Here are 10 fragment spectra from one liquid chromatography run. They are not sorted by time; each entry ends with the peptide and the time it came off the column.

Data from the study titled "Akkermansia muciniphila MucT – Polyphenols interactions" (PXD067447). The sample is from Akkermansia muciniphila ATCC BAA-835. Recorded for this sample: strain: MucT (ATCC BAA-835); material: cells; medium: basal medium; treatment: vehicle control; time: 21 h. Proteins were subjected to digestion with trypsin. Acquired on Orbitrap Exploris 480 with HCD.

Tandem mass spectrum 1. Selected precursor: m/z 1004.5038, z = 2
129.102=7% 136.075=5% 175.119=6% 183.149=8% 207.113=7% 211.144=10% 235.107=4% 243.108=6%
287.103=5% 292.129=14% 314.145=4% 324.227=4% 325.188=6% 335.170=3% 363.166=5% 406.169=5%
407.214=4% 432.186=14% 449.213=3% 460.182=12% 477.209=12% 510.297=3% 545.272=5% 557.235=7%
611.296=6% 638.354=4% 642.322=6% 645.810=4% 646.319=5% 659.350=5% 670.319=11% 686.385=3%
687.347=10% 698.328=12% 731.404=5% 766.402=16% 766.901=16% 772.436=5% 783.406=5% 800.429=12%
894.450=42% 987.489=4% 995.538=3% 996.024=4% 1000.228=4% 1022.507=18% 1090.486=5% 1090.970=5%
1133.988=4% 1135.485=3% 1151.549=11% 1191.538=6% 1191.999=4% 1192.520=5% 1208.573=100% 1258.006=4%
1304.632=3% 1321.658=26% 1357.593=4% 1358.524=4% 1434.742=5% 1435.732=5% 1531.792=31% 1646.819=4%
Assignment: AYGANPLIGEQPVSGFMTR
Estimated probability: 0.99
Runners-up: none in contention
Identified fragments: y1 175.119 | y5 611.296 | y6 698.328 | y8 894.450 | y9 1022.507 | y10 1151.549 | y11 1208.573 | y12 1321.658 | y13 1434.742 | y14 1531.792 | y14++ 766.402 | b2 235.107 | b3 292.129 | b4 363.166 | b5 477.209 | b7 687.347 | b8 800.429 | y11-NH3 1191.538 | y12-NH3 1304.632 | b5-NH3 460.182 | b6-NH3 557.235 | b7-NH3 670.319 | b8-NH3 783.406 | a2 207.113 | a4 335.170 | a5 449.213 | a7 659.350 | a8 772.436 | internal PL-CO 183.149 | internal PL 211.144 | internal GAN 243.108 | internal PLI 324.227 | internal NPL 325.188 | internal YGAN 406.169 | internal PLIGEQ 638.354 | imm. Y 136.075 | y14++ 13C 766.901
RT: 35.3 min

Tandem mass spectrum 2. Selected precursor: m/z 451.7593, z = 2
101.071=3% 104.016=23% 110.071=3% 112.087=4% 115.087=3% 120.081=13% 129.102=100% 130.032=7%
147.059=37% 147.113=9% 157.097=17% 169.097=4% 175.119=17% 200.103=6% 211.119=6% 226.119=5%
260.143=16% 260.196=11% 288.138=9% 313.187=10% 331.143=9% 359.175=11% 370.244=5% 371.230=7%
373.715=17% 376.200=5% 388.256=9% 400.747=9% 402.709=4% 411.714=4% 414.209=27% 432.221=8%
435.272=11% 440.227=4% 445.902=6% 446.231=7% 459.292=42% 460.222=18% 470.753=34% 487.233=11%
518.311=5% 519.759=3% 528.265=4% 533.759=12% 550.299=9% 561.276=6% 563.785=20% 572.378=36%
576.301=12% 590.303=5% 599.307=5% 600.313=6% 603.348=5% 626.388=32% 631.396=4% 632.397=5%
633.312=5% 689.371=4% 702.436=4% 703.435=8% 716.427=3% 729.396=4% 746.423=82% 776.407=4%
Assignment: VGDPVFLR
Estimated probability: 0.85
Runners-up: none in contention
Identified fragments: y1 175.119 | y3 435.272 | y5 631.396 | y6 746.423 | y6++ 373.715 | b2 157.097 | y6-NH3 729.396 | a2 129.102 | imm. R-NH3 112.087 | imm. F 120.081
RT: 22.1 min

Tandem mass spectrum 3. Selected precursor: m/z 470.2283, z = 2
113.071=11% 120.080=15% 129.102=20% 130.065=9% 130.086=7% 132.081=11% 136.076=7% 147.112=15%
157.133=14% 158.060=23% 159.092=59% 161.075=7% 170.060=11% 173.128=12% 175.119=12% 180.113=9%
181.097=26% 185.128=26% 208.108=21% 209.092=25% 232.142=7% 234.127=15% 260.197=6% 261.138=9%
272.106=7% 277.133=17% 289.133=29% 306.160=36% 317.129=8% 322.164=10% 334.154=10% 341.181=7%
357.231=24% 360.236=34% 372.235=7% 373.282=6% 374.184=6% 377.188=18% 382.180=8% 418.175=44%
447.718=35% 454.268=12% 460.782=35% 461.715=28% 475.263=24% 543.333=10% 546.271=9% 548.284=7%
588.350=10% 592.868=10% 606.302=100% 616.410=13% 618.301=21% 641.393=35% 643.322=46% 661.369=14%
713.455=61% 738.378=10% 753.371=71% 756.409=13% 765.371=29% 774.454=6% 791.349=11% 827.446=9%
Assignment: WFMDKGR
Estimated probability: 0.99
Runners-up: none in contention
Identified fragments: y1 175.119 | y2 232.142 | y3 360.236 | y4 475.263 | y5 606.302 | y6 753.371 | y6++ 377.188 | b2 334.154 | a2 306.160 | precursor-NH3++ 461.715 | imm. F 120.080 | imm. W 159.092
RT: 20.1 min

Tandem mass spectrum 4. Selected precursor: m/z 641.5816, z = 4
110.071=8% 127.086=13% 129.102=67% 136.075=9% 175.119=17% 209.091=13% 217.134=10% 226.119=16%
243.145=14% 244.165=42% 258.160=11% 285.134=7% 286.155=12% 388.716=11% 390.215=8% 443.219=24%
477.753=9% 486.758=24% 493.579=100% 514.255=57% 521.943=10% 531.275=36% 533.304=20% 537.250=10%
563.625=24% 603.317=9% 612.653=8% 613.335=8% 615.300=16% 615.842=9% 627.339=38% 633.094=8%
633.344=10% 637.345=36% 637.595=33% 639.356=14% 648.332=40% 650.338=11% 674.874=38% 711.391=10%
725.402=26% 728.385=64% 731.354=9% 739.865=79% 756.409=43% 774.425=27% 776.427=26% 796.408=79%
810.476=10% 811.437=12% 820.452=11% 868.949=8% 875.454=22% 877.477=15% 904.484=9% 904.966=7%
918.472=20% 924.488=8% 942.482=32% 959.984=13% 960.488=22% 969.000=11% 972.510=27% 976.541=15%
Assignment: RWTGGGIVDHRQDIPFTLAMHR
Estimated probability: 0.99
Runners-up: none in contention
Identified fragments: y1 175.119 | y3 443.219 | y4 514.255 | y5 627.339 | y7 875.454 | y8 972.510 | y8++ 486.758 | y16+++ 650.338 | b6 615.300 | b7 728.385 | b9 942.482 | b13++ 739.865 | b13+++ 493.579 | b14++ 796.408 | b14+++ 531.275 | b15+++ 563.625 | b16++ 918.472 | b16+++ 612.653 | b17++ 969.000 | y8-H2O++ 477.753 | b13-NH3++ 731.354 | b17-H2O++ 959.984 | b17-NH3++ 960.488 | internal DHRQ 537.250 | imm. H 110.071
Looks chimeric with: NKFHALVNKYASTLSIKDSLSAR, 4+, precursor 641.61. Ions: b2 243.145 | b3 390.215 | y5 533.304 | y6 648.332 | b6 711.391 | y7 776.427 | y9 976.541
RT: 27.5 min

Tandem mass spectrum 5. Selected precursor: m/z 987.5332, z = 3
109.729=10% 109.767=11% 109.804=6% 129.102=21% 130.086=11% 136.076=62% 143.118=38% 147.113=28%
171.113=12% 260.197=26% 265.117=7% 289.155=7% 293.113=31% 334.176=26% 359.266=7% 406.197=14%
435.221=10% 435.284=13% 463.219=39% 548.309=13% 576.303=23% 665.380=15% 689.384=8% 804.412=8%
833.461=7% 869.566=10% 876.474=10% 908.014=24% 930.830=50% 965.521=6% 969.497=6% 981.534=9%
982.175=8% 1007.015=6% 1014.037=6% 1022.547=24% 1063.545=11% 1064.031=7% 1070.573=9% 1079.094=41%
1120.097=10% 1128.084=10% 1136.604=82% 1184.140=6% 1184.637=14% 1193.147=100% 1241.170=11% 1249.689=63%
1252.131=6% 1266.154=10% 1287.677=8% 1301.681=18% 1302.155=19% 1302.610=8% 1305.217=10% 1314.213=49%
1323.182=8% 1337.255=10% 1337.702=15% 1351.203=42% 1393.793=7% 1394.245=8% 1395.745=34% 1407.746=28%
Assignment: GIYELLDINDTLRDMITDRAPSVVLK
Estimated probability: 0.99
Runners-up: none in contention
Identified fragments: y1 147.113 | y2 260.197 | y3 359.266 | y8 869.566 | y8++ 435.284 | y12++ 665.380 | y16++ 908.014 | y17++ 965.521 | y18++ 1022.547 | y19++ 1079.094 | y20++ 1136.604 | y21++ 1193.147 | y22++ 1249.689 | y23++ 1314.213 | y23+++ 876.474 | y24++ 1395.745 | y24+++ 930.830 | b2 171.113 | b3 334.176 | b4 463.219 | b5 576.303 | b6 689.384 | b7 804.412 | b22++ 1252.131 | b23++ 1301.681 | b24++ 1351.203 | b25++ 1407.746 | y1-H2O 129.102 | y1-NH3 130.086 | y18-NH3++ 1014.037 | y19-NH3++ 1070.573 | y20-NH3++ 1128.084 | y21-H2O++ 1184.140 | y21-NH3++ 1184.637 | y22-NH3++ 1241.170 | y23-H2O++ 1305.217 | a2 143.118 | a4 435.221 | a5 548.309 | precursor-H2O+++ 981.534 | internal YE-CO 265.117 | internal YE 293.113 | internal IYE 406.197 | imm. Y 136.076
RT: 52.0 min

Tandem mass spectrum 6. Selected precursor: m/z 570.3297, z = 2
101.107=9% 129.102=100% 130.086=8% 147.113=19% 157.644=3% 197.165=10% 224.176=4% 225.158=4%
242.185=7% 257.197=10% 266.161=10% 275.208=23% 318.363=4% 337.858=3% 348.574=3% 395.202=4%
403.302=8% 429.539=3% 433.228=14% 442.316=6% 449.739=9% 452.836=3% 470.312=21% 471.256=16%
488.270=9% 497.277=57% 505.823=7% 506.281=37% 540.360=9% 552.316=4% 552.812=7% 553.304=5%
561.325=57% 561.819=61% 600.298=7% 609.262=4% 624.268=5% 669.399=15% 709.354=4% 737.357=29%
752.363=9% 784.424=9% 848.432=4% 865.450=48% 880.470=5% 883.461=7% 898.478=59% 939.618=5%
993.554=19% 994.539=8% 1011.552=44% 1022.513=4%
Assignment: KINDEHKKK
Estimated probability: 0.99
Runners-up: none in contention
Identified fragments: y1 147.113 | y2 275.208 | y3 403.302 | y4 540.360 | y5 669.399 | y6 784.424 | y7 898.478 | y7++ 449.739 | y8 1011.552 | y8++ 506.281 | b2 242.185 | b4 471.256 | b5 600.298 | b6 737.357 | b7 865.450 | b7++ 433.228 | b8 993.554 | b8++ 497.277 | y1-H2O 129.102 | y1-NH3 130.086 | y2-H2O 257.197 | y7-H2O 880.470 | y8-NH3 994.539 | b2-H2O 224.176 | b2-NH3 225.158 | b7-NH3 848.432 | b8-H2O++ 488.270 | a1 101.107 | precursor-H2O++ 561.325 | precursor-NH3++ 561.819 | internal HK 266.161 | internal EHK 395.202
RT: 5.1 min

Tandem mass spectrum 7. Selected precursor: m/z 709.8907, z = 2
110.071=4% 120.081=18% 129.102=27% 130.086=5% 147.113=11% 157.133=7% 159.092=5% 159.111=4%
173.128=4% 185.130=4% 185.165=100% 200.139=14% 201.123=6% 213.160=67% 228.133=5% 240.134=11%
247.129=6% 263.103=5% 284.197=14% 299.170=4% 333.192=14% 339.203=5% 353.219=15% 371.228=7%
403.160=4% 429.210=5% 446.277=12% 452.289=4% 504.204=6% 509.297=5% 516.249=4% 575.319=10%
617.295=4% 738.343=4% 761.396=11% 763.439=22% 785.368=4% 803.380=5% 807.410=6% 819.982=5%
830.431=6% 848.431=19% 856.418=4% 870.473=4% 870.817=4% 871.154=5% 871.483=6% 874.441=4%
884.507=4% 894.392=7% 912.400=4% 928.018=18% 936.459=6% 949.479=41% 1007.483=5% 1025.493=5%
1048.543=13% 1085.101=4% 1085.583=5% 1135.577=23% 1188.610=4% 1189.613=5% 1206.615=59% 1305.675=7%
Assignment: IVASVTSWELWK
Estimated probability: 0.99
Runners-up: none in contention
Identified fragments: y1 147.113 | y2 333.192 | y3 446.277 | y4 575.319 | y5 761.396 | y6 848.431 | y7 949.479 | y8 1048.543 | y9 1135.577 | y10 1206.615 | y11 1305.675 | b2 213.160 | b3 284.197 | b4 371.228 | y1-H2O 129.102 | y1-NH3 130.086 | y10-H2O 1188.610 | b4-H2O 353.219 | b5-H2O 452.289 | a2 185.165 | internal VT-CO 173.128 | internal VT 201.123 | internal SWE 403.160 | internal WEL 429.210 | internal TSWE 504.204 | imm. W 159.092 | y10-H2O 13C 1189.613
RT: 40.5 min

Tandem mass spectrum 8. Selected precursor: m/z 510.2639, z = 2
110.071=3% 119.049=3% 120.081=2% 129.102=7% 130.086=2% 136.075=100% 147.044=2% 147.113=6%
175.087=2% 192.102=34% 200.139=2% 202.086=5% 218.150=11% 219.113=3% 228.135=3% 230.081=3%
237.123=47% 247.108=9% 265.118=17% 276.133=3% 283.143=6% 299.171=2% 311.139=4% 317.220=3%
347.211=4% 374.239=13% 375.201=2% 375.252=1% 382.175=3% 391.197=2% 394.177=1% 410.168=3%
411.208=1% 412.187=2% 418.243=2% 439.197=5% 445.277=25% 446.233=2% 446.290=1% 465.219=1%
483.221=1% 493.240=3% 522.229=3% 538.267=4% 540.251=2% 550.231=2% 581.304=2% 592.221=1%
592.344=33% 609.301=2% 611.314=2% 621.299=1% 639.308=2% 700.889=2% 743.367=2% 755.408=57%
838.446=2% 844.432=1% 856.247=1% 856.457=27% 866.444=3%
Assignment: YTYFAGVAK
Estimated probability: 0.99
Runners-up: none in contention
Identified fragments: y1 147.113 | y2 218.150 | y3 317.220 | y4 374.239 | y5 445.277 | y6 592.344 | y7 755.408 | y8 856.457 | b2 265.118 | y1-H2O 129.102 | y1-NH3 130.086 | y2-H2O 200.139 | y8-H2O 838.446 | b2-H2O 247.108 | b3-H2O 410.168 | a2 237.123 | internal FA 219.113 | internal AGV 228.135 | internal FAG 276.133 | internal YF-CO 283.143 | internal AGVA 299.171 | internal YF 311.139 | internal FAGV 375.201 | internal YFA 382.175 | internal TYF-H2O 394.177 | internal TYF 412.187 | internal YFAG 439.197 | internal TYFA 483.221 | imm. F 120.081 | imm. Y 136.075
RT: 24.1 min

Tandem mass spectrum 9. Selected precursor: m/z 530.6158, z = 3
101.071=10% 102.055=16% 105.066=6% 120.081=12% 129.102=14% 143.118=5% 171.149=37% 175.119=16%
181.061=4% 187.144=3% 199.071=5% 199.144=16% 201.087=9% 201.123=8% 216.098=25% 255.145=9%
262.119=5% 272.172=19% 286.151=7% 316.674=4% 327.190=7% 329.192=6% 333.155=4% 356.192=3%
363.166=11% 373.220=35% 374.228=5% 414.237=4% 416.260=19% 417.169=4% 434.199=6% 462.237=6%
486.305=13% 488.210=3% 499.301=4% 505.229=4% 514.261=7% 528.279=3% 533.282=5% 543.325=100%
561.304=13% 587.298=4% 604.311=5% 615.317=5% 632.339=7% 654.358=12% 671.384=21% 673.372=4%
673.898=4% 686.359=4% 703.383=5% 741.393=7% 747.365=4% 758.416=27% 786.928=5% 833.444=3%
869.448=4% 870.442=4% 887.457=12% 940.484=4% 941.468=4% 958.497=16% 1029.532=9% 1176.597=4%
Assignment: VVTNFAAESQGITPR
Estimated probability: 0.99
Runners-up: none in contention
Identified fragments: y1 175.119 | y2 272.172 | y3 373.220 | y4 486.305 | y5 543.325 | y6 671.384 | y7 758.416 | y8 887.457 | y9 958.497 | y10 1029.532 | y11 1176.597 | b2 199.144 | b4 414.237 | b5 561.304 | b6 632.339 | b7 703.383 | y2-NH3 255.145 | y3-NH3 356.192 | y6-NH3 654.358 | y6-H2O++ 327.190 | y7-NH3 741.393 | y8-H2O 869.448 | y9-H2O 940.484 | y9-NH3 941.468 | b6-NH3 615.317 | a2 171.149 | internal AE 201.087 | internal VT 201.123 | internal TN 216.098 | internal NF 262.119 | internal NFA 333.155 | internal TNF 363.166 | internal VTNF 462.237 | imm. Q 101.071 | imm. E 102.055 | imm. F 120.081
RT: 24.9 min

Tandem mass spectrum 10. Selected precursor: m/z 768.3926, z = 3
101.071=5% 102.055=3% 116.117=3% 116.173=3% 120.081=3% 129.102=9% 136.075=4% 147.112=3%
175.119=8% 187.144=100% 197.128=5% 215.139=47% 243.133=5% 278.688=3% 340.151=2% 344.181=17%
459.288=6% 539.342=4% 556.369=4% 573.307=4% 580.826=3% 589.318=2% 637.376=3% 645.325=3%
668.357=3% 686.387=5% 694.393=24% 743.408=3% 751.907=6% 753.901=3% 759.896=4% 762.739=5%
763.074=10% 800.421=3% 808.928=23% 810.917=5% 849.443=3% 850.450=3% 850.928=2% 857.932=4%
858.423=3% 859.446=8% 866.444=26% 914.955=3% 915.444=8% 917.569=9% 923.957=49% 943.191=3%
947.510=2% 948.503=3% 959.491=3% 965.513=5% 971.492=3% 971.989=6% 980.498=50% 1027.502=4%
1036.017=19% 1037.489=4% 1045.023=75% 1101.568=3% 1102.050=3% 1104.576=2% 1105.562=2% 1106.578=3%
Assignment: TLELDDNDNLQDTFIPKRR
Estimated probability: 0.99
Runners-up: none in contention
Identified fragments: y1 175.119 | y4 556.369 | y4++ 278.688 | y7 917.569 | y7++ 459.288 | y9++ 580.826 | y10++ 637.376 | y11++ 694.393 | y12++ 751.907 | y13++ 808.928 | y14++ 866.444 | y15++ 923.957 | y16++ 980.498 | y17++ 1045.023 | y18++ 1101.568 | b2 215.139 | b3 344.181 | y4-NH3 539.342 | y13-NH3++ 800.421 | y14-NH3++ 857.932 | y15-H2O++ 914.955 | y15-NH3++ 915.444 | y16-H2O++ 971.492 | y16-NH3++ 971.989 | y17-H2O++ 1036.017 | b2-H2O 197.128 | a2 187.144 | internal LE 243.133 | imm. Q 101.071 | imm. E 102.055 | imm. F 120.081
RT: 28.5 min